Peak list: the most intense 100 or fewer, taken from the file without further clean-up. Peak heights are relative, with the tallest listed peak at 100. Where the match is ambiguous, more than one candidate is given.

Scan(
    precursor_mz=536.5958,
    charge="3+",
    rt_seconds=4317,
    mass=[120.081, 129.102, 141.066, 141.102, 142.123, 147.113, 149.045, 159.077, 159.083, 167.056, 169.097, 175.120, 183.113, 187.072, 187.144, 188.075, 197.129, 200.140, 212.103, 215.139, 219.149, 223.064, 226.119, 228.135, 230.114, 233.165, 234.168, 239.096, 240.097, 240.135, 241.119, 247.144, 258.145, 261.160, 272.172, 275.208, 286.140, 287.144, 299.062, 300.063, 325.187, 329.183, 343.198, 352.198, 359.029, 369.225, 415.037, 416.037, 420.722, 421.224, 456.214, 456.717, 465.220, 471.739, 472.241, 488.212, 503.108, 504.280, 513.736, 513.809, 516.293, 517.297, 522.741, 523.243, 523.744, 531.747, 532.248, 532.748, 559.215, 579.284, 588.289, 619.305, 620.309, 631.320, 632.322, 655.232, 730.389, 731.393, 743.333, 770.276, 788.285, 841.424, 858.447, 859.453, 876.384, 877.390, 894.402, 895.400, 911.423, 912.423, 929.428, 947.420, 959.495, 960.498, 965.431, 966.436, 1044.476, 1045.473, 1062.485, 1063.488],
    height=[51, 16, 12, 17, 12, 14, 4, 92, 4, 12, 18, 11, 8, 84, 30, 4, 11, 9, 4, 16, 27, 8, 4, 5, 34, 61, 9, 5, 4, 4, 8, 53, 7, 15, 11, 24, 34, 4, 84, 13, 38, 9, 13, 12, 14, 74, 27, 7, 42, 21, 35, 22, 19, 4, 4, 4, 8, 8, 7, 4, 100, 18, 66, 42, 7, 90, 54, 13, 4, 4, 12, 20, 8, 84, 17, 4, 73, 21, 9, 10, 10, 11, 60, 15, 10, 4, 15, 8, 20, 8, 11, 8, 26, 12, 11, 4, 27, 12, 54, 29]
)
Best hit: DAVFIPAGW[Dioxidation]DNDKK (fairly high, 90%)
Error: +1.8 ppm
Explained intensity: 38%
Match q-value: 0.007
Species: Homo sapiens
Neutral mass: 1606.766 Da
Fragment assignments: 120.081 F immonium, 129.102 y1-H2O, 147.113 y1, 159.077 a2, 187.072 b2, 188.075 b2 isotope, 226.119 internal PAG, 258.145 a3, 275.208 y2, 286.140 b3, 287.144 b3 isotope, 504.280 y4, 522.741 y9-H2O 2+, 523.243 y9-H2O 2+ isotope, 523.744 y9-H2O 2+ 2nd isotope, 531.747 y9 2+, 532.248 y9 2+ isotope, 532.748 y9 2+ 2nd isotope, 559.215 internal PAGW[Dioxidation]D, 579.284 y10-H2O 2+, 588.289 y10 2+, 619.305 y5, 620.309 y5 isotope, 876.384 y7-H2O, 877.390 y7-H2O isotope, 894.402 y7, 895.400 y7 isotope, 947.420 y8-H2O, 965.431 y8, 966.436 y8 isotope, 1044.476 y9-H2O, 1045.473 y9-H2O isotope, 1062.485 y9, 1063.488 y9 isotope

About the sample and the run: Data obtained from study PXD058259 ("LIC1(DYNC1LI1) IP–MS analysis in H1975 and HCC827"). Sample: Homo sapiens. Recorded for this sample: strain: NCI-H1975; material: cell lysate immunoprecipitate; extract: anti-V5 immunoprecipitation, in-gel digest. Proteins were cut into peptides with trypsin. For these spectra the fragmentation method was HCD.